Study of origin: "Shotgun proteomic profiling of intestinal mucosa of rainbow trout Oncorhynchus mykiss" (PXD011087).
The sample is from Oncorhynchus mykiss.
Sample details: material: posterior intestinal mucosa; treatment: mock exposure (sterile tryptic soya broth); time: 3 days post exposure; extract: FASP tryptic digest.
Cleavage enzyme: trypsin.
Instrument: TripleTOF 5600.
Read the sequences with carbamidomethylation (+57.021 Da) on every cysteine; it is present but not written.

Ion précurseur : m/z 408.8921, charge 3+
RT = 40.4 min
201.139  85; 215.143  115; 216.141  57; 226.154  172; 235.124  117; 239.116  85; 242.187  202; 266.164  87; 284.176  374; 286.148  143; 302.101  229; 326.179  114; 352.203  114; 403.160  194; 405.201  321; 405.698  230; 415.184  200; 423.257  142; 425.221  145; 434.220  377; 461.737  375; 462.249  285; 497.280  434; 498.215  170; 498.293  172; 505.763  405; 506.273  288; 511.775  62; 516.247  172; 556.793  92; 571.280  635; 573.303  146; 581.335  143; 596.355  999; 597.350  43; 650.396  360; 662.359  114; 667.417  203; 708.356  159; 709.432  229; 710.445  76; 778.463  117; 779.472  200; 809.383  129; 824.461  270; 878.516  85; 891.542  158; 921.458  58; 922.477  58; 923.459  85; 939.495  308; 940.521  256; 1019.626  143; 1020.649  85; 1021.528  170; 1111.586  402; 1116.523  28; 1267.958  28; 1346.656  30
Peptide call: LTADDIVNVHK
Confidence in the match: very high
Alternatives: none
Mods: none; Error: +2.8 ppm; Intensity explained: 40%; Bond coverage: 8 of 10; Measured neutral mass: 1223.654 Da; Order taken from the database: N8-V9, H10-K11
Fragment matches:
b2: 215.143
y2-18: 266.164
y2: 284.176
int ADD: 302.101
int ADDI: 415.184
y8-17(2+): 461.737
y4: 497.280
b5-18: 498.215
y9(2+): 505.763
y5: 596.355
y6: 709.432
y7: 824.461
y8-17: 922.477
y8: 939.495
y10: 1111.586